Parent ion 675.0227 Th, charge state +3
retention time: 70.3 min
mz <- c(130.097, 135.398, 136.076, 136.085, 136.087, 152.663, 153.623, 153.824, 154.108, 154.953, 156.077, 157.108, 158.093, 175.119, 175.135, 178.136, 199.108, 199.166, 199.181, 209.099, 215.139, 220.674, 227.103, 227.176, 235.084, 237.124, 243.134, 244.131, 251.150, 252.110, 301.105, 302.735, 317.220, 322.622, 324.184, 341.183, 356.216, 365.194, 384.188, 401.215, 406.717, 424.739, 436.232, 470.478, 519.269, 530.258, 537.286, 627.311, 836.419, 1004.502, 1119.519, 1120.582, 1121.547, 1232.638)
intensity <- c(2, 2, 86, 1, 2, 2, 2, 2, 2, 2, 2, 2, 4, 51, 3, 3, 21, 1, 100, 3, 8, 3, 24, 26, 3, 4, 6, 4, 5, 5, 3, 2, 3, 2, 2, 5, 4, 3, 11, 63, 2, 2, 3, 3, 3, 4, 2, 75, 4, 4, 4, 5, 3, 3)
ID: IIELANHLDTYIPEPER (99%)
Precursor mass error: +2.0 ppm
Bond coverage: 10 of 16
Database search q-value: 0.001
Annotation:
- 175.119: y1 +R
- 401.215: y3 +PE
- 530.258: y4 +E
- 627.311: y5 +P
- 1004.502: y8 +TYI
- 1119.519: y9 +D
- 1232.638: y10 +L
- 227.176: b2 +II
- 356.216: b3 +E
- 1120.582: b10
- 157.108: y1-18
- 158.093: y1-17
- 384.188: y3-17
- 199.181: a2
- 199.108: internal PE-28
- 215.139: internal IE-28
- 227.103: internal PE
- 243.134: internal IE
- 251.150: internal HL
- 252.110: internal NH
- 365.194: internal NHL
- 436.232: internal LANH
- 136.076: immonium Y

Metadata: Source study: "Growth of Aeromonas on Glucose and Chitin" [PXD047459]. Organisms in this study: Aeromonas bestiarum and Aeromonas rivuli. Two Aeromonas strains found in drinking water distribution systems were grown in biological triplicate shake flasks on M9 minimal medium with either glucose or amorphous chitin as the sole carbon (and, for chitin, nitrogen) source. Cell pellets and culture supernatants (secretome) were harvested at the growth plateau and analysed by label-free quantitative shotgun proteomics. The aim was to find the enzymes, transporters and pathways used to degrade and use chitin. Sample details: strain: DSM 13956; material: culture supernatant (secretome); medium: M9 minimal medium with amorphous chitin 0.5 g/L. Peptides were produced with trypsin as the protease. Fragment spectra were generated by HCD and measured on Q Exactive HF.